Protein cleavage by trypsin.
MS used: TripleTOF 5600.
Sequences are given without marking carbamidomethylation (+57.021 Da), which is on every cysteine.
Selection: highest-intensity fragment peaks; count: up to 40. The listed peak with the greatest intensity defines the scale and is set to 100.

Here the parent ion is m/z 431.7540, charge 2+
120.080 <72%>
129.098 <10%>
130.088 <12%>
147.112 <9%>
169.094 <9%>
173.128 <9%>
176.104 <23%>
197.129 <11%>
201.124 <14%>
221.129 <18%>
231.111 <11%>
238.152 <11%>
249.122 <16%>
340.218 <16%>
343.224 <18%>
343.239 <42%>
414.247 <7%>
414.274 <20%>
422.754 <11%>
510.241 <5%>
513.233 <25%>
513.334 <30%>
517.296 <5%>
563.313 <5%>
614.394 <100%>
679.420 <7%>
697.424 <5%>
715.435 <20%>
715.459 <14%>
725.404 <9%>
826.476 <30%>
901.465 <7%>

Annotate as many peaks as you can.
{"120.080": "imm(F)", "130.088": "y(1)-NH3", "147.112": "y(1)", "173.128": "int. TV-CO", "197.129": "int. PV", "201.124": "int. TV", "221.129": "a(2)", "231.111": "b(2)-H2O", "249.122": "b(2)", "343.239": "y(3)", "414.274": "y(4)", "422.754": "p-H2O²⁺", "513.334": "y(5)", "614.394": "y(6)", "697.424": "y(7)-H2O", "715.435": "y(7)"}

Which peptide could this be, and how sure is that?
FTTVAPVK
How sure: 0.99